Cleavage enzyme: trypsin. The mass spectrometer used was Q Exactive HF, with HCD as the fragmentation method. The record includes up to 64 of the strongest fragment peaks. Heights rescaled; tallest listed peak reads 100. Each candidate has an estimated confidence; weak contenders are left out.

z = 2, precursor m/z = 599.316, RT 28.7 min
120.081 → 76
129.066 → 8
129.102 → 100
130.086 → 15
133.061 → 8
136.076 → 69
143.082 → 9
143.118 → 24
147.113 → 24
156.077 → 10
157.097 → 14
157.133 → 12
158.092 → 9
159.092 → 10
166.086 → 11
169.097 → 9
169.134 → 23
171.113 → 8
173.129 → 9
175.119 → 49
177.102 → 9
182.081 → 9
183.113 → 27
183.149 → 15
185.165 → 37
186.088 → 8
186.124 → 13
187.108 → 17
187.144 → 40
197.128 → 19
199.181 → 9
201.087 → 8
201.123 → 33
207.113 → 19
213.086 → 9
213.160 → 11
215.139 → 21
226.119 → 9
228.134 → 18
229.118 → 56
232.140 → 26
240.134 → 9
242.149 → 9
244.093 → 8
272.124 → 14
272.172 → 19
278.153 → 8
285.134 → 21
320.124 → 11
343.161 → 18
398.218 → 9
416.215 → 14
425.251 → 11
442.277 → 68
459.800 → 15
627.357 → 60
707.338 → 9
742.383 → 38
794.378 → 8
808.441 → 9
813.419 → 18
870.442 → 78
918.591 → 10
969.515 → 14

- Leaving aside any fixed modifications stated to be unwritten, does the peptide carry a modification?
  No reportable modification.

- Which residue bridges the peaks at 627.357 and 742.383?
  Taking the difference yields 115.026, in agreement with aspartate (D), residue mass 115.027.

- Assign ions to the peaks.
  y(1) (175.12) | y(2) (232.14) | y(4) (442.28) | y(6) (627.36) | y(7) (742.38) | y(8) (813.42) | y(9) (870.44) | y(10) (969.52) | b(2) (229.12) | y(1)-NH3 (158.09) | y(4)-NH3 (425.25) | a(2) (201.12) | int VGA (228.13) | int GAD (244.09) | int DVG (272.12) | int DVGA (343.16)

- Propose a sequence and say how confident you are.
  LDVGADGQPLGR (0.99)

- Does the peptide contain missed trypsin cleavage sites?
  Missed cleavages: none.